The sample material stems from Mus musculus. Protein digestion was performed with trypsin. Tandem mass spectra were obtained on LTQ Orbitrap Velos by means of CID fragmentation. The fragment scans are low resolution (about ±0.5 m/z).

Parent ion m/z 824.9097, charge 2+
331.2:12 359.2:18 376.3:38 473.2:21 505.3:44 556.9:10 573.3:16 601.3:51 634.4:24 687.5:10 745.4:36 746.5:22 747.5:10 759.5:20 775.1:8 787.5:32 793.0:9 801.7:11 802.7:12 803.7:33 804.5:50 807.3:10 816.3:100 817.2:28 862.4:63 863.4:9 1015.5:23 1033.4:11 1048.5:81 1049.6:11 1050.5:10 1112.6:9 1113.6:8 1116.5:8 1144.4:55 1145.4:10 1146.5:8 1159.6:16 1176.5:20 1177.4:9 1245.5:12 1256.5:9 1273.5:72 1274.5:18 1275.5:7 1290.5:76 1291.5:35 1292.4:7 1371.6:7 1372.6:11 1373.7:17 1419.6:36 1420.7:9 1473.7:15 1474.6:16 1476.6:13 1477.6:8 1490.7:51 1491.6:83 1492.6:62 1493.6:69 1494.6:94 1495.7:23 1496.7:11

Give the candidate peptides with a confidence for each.
[TMT6plex]-ENQWC[Nethylmaleimide]EEK[TMT6plex]
Confidence: 99%

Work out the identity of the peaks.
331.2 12 a1
359.2 18 b1
376.3 38 y1
473.2 21 b2
505.3 44 y2
556.9 10 ?
573.3 16 a3
601.3 51 b3
634.4 24 y3
687.5 10 ?
745.4 36 ?
746.5 22 ?
747.5 10 ?
759.5 20 ?
775.1 8 ?
787.5 32 b4
793.0 9 ?
801.7 11 ?
802.7 12 ?
803.7 33 ?
804.5 50 ?
807.3 10 ?
816.3 100 p-H2O 2+
817.2 28 ?
862.4 63 y4
863.4 9 y4 iso1
1015.5 23 b5
1033.4 11 ?
1048.5 81 y5
1049.6 11 y5 iso1
1050.5 10 ?
1112.6 9 ?
1113.6 8 ?
1116.5 8 a6
1144.4 55 b6
1145.4 10 b6 iso1
1146.5 8 ?
1159.6 16 y6-NH3
1176.5 20 y6
1177.4 9 y6 iso1
1245.5 12 a7
1256.5 9 b7-NH3
1273.5 72 b7
1274.5 18 b7 iso1
1275.5 7 ?
1290.5 76 y7
1291.5 35 y7 iso1
1292.4 7 ?
1371.6 7 ?
1372.6 11 ?
1373.7 17 ?
1419.6 36 ?
1420.7 9 ?
1473.7 15 ?
1474.6 16 ?
1476.6 13 ?
1477.6 8 ?
1490.7 51 ?
1491.6 83 ?
1492.6 62 ?
1493.6 69 ?
1494.6 94 ?
1495.7 23 ?
1496.7 11 ?